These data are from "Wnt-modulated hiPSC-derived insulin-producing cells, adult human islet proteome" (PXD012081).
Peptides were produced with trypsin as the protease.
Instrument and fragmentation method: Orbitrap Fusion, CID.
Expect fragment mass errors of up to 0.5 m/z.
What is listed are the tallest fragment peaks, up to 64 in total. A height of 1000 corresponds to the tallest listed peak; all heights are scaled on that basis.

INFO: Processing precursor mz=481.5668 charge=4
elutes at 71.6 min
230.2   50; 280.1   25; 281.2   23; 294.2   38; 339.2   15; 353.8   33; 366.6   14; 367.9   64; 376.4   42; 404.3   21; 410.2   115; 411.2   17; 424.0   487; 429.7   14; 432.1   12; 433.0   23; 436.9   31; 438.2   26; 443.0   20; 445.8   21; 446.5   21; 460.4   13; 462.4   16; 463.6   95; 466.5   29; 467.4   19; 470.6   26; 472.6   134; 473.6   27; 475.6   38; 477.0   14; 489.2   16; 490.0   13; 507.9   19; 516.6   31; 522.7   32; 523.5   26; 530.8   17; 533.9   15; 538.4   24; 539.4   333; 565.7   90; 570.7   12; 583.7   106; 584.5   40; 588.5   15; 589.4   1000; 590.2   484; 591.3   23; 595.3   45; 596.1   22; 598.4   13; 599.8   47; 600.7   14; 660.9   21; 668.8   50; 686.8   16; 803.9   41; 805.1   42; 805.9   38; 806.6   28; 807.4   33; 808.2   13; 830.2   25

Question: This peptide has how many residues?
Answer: 8 residues.

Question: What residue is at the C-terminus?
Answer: Lysine, symbol K.

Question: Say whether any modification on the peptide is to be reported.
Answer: Yes; a TMT 6/10/11-plex tag on the N-terminus, a TMT 6/10/11-plex tag on K1, a TMT 6/10/11-plex tag on K7 and a TMT 6/10/11-plex tag on K8.

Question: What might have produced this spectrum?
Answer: [TMT6plex]-K[TMT6plex]FLDDIK[TMT6plex]K[TMT6plex] 0.99

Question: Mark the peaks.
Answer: y1 (376.4); y3^2 (424.0); y4-H2O^2 or b4-H2O^2 (472.6)